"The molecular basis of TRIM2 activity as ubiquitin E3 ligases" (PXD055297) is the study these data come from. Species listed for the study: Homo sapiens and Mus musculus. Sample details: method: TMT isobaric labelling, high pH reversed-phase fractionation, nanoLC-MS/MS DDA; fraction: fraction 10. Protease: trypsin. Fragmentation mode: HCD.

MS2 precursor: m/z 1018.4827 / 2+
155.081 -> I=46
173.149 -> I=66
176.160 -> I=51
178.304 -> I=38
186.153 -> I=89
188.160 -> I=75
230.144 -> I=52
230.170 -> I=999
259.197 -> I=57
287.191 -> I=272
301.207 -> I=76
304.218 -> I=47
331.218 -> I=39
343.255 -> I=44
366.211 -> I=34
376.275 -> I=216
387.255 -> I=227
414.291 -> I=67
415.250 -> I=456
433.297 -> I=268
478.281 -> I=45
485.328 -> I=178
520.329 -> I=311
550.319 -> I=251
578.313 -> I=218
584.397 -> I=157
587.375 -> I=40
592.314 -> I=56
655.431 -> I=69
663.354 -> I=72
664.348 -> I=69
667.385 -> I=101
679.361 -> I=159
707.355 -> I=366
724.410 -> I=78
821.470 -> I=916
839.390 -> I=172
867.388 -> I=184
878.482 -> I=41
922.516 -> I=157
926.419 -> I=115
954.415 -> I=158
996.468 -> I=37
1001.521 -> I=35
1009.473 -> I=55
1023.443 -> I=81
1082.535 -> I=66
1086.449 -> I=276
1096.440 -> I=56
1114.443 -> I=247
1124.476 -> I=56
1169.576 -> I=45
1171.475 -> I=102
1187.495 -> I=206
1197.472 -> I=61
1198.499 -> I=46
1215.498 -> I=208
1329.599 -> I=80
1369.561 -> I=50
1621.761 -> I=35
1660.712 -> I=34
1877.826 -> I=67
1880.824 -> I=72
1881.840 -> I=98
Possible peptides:
#1 [+229.1629]-GQYEC[+57.0215]SC[+57.0215]TPGFSGK[+229.1629] [near certain]
Chemical formula: C81[13C]8H136N20[15N]2O28S2
Intensity explained: 78%
Backbone bonds with an ion: 13 of 13
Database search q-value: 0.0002
Protein match: Protein delta homolog 1 (Dlk1, Q09163)
Location: 109-122
Taxon: Mus musculus
Stretches of unproven order: none
Peaks accounted for: internal PG at 155.081 | intact tag at 230.170 | a1 at 259.197 | b1 at 287.191 | y1 at 376.275 | a2 at 387.255 | b2 at 415.250 | y2 at 433.297 | y3 at 520.329 | a3 at 550.319 | b3 at 578.313 | y4 at 667.385 | a4 at 679.361 | b4 at 707.355 | y5 at 724.410 | y6 at 821.470 | a5 at 839.390 | b5 at 867.388 | y7 at 922.516 | a6 at 926.419 | b6 at 954.415 | parent-H2O^2+ at 1009.473 | y8 at 1082.535 | a7 at 1086.449 | b7-H2O at 1096.440 | b7 at 1114.443 | y9 at 1169.576 | a8 at 1187.495 | b8-H2O at 1197.472 | b8 at 1215.498 | y10 at 1329.599 | b10 at 1369.561 | b13 at 1660.712